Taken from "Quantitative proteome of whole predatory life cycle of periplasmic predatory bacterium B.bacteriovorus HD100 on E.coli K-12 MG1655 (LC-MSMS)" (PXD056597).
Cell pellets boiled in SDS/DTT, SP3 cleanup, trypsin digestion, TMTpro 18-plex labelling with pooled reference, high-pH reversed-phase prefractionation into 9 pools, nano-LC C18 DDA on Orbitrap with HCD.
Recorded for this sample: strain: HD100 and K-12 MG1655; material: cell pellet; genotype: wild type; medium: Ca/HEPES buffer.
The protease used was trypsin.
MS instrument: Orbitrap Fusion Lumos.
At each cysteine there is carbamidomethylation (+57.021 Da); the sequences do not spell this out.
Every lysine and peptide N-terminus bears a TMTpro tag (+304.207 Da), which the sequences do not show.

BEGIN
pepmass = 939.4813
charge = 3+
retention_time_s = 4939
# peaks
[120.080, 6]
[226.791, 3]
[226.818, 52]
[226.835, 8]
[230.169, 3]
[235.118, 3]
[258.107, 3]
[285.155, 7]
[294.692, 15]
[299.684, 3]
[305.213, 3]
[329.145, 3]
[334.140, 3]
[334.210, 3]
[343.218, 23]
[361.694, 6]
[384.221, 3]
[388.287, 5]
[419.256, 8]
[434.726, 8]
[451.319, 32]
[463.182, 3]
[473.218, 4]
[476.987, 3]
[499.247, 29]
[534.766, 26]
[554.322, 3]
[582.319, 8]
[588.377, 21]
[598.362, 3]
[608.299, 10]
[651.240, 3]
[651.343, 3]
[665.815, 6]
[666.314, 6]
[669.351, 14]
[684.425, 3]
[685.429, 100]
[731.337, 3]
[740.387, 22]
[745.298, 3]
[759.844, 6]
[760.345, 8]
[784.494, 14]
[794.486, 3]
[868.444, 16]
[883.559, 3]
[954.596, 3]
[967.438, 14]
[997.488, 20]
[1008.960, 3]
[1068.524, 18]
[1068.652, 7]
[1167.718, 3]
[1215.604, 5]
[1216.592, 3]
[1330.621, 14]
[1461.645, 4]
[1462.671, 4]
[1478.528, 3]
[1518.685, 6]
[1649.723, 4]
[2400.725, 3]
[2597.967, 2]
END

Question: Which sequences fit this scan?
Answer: NYSAQEAFDMGMVNAVVPHK
Assignment confidence: almost certain, 99%

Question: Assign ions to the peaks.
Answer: 120.080 imm. F, 235.118 internal PH, 258.107 internal QE, 285.155 internal VNA, 294.692 y2++, 305.213 whole tag, 329.145 internal AQE, 334.140 internal AFD, 343.218 y3++, 384.221 internal VNAV, 419.256 b1+, 451.319 y1+, 463.182 internal EAFD, 554.322 a2+, 582.319 b2+, 588.377 y2+, 651.343 b3-H2O+, 669.351 b3+, 685.429 y3+, 740.387 b4+, 784.494 y4+, 868.444 b5+, 883.559 y5+, 954.596 y6+, 997.488 b6+, 1068.524 b7+, 1068.652 y7+, 1167.718 y8+, 1215.604 b8+, 1330.621 b9+, 1461.645 b10+, 1518.685 b11+, 1649.723 b12+

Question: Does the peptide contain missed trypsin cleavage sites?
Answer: Zero.

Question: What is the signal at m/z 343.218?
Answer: The signal at m/z 343.218 corresponds to y3++, namely the last 3 residues (PHK), charge 2+.

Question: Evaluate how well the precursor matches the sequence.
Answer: Calculated m/z: 939.4834; error: -2.2 ppm.